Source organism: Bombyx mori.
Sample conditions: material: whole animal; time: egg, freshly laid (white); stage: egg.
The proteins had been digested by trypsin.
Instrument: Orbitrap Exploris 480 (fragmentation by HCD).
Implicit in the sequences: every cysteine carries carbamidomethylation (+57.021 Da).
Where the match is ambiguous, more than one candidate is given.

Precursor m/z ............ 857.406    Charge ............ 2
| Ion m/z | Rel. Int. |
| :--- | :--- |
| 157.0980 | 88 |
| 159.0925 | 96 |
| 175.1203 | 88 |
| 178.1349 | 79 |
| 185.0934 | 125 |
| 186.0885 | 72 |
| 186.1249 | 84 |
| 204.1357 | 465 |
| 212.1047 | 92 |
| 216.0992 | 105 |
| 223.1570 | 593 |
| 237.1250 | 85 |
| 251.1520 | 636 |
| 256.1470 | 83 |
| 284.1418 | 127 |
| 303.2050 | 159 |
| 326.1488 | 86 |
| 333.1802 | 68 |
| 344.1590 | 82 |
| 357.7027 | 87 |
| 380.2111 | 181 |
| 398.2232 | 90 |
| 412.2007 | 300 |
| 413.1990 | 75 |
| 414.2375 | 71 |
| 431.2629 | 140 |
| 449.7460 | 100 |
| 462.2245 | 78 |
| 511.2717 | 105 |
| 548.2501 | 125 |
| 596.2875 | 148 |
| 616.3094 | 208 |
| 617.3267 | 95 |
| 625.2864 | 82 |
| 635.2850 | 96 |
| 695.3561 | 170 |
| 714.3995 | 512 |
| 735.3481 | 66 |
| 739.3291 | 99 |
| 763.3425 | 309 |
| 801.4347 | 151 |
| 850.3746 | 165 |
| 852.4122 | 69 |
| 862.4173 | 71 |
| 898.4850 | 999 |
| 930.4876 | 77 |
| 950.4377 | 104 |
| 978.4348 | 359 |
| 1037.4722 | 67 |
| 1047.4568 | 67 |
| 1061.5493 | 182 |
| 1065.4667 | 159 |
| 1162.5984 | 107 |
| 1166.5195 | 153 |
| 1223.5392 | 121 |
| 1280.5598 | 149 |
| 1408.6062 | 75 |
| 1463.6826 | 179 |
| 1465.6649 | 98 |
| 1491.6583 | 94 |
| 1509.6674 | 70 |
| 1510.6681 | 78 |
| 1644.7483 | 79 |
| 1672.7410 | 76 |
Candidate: HLFATEYLNYEEGK
How sure: high, 90%
Formula: C79H112N18O25
Explained intensity: 27%
Precursor neutral mass: 1712.797 Da
Ions assigned:
ion	m/z
y2-18	186.1249
y2	204.1357
a2	223.1570
b2	251.1520
y3	333.1802
b3-18	380.2111
b3	398.2232
y4	462.2245
y5	625.2864
y6	739.3291
y7	852.4122
b7	862.4173
y12	1463.6826